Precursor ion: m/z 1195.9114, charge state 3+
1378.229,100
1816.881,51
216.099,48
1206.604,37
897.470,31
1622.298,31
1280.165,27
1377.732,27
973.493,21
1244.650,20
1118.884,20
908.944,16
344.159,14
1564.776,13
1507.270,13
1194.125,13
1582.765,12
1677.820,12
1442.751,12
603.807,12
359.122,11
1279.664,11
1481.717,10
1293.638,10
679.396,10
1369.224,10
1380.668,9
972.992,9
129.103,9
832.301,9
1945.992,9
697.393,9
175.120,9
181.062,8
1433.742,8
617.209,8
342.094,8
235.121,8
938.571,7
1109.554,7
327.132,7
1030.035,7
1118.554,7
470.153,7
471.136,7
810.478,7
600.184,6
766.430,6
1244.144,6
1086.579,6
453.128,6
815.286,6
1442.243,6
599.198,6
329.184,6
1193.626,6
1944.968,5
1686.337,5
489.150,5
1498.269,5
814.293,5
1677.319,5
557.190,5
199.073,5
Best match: SQQN[+0.9840]DEEPVATSQLLKPHTTSSPPDMSPFFLR
Estimated probability: 30%
Other candidates: n/a
Peak identities:
y1: 175.120
b2-NH3: 199.073
b2: 216.099
internal PH: 235.121
b3-NH3: 327.132
internal SQL: 329.184
b3: 344.159
internal QN[+0.9840]D: 359.122
internal N[+0.9840]DEE: 489.150
b5-NH3: 557.190
y10^2: 603.807
y5: 679.396
y6: 766.430
b7-H2O: 814.293
b7: 832.301
y7: 897.470
y16^2: 908.944
y17^2: 972.992
y17^2 M+1: 973.493
y9: 1109.554
y21^2: 1193.626
y21^2 M+1: 1194.125
y10: 1206.604
y22^2: 1244.144
y23^2: 1279.664
y23^2 M+1: 1280.165
y11: 1293.638
y25-NH3^2: 1369.224
y25^2: 1377.732
y12: 1380.668
y26-NH3^2: 1433.742
y26^2: 1442.243
y26^2 M+1: 1442.751
y13: 1481.717
y27-NH3^2: 1498.269
y14: 1582.765
y30-NH3^2: 1677.319
y30-NH3^2 M+1: 1677.820
y16: 1816.881
y17: 1944.968

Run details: The digesting enzyme was trypsin. Tandem mass spectra were obtained on Orbitrap Exploris 480 by means of HCD fragmentation.